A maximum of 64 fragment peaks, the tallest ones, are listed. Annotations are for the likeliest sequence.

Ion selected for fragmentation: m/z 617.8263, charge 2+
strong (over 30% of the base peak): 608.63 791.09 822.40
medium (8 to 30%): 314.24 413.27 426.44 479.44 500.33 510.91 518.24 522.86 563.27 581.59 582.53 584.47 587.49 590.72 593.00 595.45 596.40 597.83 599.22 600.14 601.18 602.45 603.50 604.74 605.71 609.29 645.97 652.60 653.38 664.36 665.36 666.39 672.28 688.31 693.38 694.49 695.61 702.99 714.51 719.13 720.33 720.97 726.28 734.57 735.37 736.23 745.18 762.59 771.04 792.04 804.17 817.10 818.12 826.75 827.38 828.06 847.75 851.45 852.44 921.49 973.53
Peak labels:
mz,ion
608.63,precursor-H2O²⁺
822.40,y8
563.27,y5
672.28,b7
921.49,y9
500.33,b5
664.36,y6
510.91,y10²⁺
413.27,b4
735.37,y7
973.53,b10
314.24,b3
Best hit: DVVVSATGMLSR
Conf.: 99%
Modified residues: none
Theoretical neutral mass: 1233.6387 Da
Matched intensity: 25%
Cleavages seen: 7 of 11
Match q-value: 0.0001
Neutral mass: 1233.638 Da

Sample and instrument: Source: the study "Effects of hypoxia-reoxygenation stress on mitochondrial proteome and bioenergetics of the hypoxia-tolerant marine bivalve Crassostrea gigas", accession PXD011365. Sampled organism(s): Magallana gigas. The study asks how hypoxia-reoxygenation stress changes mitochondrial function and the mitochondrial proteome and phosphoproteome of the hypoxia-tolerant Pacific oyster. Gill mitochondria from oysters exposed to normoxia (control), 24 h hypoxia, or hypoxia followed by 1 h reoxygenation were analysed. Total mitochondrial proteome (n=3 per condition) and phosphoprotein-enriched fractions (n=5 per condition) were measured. The sample: material: gill mitochondria; extract: phosphoprotein-enriched mitochondrial proteins. The proteins were cleaved with trypsin. The fragment scans are low resolution (about ±0.5 m/z).